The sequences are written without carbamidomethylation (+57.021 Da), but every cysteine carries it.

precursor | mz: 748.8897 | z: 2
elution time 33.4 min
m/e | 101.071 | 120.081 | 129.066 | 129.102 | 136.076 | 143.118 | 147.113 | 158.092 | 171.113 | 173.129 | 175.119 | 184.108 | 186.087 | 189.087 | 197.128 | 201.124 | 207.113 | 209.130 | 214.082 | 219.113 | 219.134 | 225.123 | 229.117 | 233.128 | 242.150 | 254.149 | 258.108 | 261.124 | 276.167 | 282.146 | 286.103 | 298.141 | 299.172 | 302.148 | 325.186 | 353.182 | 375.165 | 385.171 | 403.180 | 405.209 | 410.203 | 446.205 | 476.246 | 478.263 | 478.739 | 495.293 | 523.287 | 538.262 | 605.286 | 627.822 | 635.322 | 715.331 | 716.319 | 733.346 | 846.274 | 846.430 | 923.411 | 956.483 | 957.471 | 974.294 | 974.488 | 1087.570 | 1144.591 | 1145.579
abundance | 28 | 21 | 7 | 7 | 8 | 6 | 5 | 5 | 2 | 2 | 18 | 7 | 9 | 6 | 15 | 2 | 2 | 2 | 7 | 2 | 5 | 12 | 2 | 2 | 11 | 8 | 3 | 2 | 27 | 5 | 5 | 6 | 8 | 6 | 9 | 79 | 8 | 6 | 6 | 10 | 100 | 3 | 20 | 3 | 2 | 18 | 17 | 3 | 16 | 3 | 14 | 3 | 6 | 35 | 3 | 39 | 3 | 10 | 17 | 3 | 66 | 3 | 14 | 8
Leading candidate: (pyro)-QLQGIQIQEAETR
Confidence: firm
Other candidates: -
Monoisotopic mass: 1495.7631 Da | Bond coverage: 11 of 12 | Precursor neutral mass: 1495.765 Da | Stretches of unproven order: Q1-L2
Explained peaks: b4 at 410.203; b3 at 353.182; y8 at 974.488; y7 at 846.430; y6 at 733.346; imm(Q) at 101.071; y2 at 276.167; y4 at 476.246; a5 at 495.293; y1 at 175.119; b5 at 523.287; y8-17 at 957.471; y5 at 605.286; a2 at 197.128; y10 at 1144.591; b2 at 225.123; int. LQ at 242.150; y8-18 at 956.483; y3 at 405.209; int. QG at 186.087; a3 at 325.186; int. LQG at 299.172; y6-17 at 716.319; int. GI-28 at 143.118; y1-17 at 158.092; y9 at 1087.570; y11-18(2+) at 627.822; y6-18 at 715.331; int. QE at 258.108; int. GI at 171.113; y8-18(2+) at 478.739; b2-18 at 207.113

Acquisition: The origin of the sample is Homo sapiens. The enzyme used for digestion was trypsin. Fragmentation: HCD.